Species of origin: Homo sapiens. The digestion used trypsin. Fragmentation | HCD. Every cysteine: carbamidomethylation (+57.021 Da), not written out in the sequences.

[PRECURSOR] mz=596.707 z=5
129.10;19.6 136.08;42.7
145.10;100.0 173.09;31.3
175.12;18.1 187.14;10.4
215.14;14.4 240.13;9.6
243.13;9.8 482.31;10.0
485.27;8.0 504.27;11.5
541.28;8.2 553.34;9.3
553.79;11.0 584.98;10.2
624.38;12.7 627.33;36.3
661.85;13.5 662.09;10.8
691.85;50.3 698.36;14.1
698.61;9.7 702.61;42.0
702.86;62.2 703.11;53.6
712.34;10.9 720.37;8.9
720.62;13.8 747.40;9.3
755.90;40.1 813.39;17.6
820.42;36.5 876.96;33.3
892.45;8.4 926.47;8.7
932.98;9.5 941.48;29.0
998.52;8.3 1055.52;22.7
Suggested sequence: TAYTRYQTLELEKEFHFNRYLTR
Assignment confidence: 90%
Not ruled out: none found
Share of listed intensity explained: 57%; Bonds covered: 10 of 22; Precursor neutral mass: 2978.499 Da
Assigned peaks:
129.10;19.6[none] 136.08;42.7[Imm-Y]
145.10;100.0[a2] 173.09;31.3[b2]
175.12;18.1[y1] 187.14;10.4[TL-CO internal]
215.14;14.4[TL internal] 240.13;9.6[none]
243.13;9.8[LE internal] 482.31;10.0[none]
485.27;8.0[y7++] 504.27;11.5[y11+++]
541.28;8.2[none] 553.34;9.3[none]
553.79;11.0[y8++] 584.98;10.2[y13+++]
624.38;12.7[none] 627.33;36.3[y9++]
661.85;13.5[b11-H2O++] 662.09;10.8[none]
691.85;50.3[y10++] 698.36;14.1[none]
698.61;9.7[none] 702.61;42.0[none]
702.86;62.2[none] 703.11;53.6[none]
712.34;10.9[none] 720.37;8.9[none]
720.62;13.8[none] 747.40;9.3[none]
755.90;40.1[y11++] 813.39;17.6[none]
820.42;36.5[y12++] 876.96;33.3[y13++]
892.45;8.4[none] 926.47;8.7[none]
932.98;9.5[none] 941.48;29.0[y14++]
998.52;8.3[none] 1055.52;22.7[none]